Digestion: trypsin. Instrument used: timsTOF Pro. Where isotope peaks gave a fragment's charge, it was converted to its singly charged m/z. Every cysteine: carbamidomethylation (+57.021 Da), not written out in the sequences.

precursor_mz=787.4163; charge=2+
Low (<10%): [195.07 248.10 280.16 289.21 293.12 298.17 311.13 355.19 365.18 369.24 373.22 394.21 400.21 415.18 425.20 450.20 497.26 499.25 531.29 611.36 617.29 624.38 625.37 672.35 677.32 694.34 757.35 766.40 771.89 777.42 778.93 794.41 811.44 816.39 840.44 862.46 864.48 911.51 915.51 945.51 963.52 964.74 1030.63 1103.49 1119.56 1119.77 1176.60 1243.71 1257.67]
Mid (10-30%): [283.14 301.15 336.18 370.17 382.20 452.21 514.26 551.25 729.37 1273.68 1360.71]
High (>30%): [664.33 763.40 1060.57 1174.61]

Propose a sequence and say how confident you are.
VNSVNPTVVLTDMGK
Probability correct: 0.99

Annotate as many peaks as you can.
b3-H2O+ (283.14), internal PTV (298.17), b3+ (301.15), y7++ (382.20), y4+ (450.20), b5+ (514.26), y5+ (551.25), y6+ (664.33), y13-NH3++ (672.35), y14-NH3++ (729.37), y7+ (763.40), b8-NH3+ (794.41), b8+ (811.44), y8+ (862.46), y9-H2O+ (945.51), y9+ (963.52), y10+ (1060.57), y11+ (1174.61), y12+ (1273.68), y13+ (1360.71)

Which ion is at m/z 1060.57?
mz=1060.57; ion=y10+; description=the last 10 residues (PTVVLTDMGK), charge 1+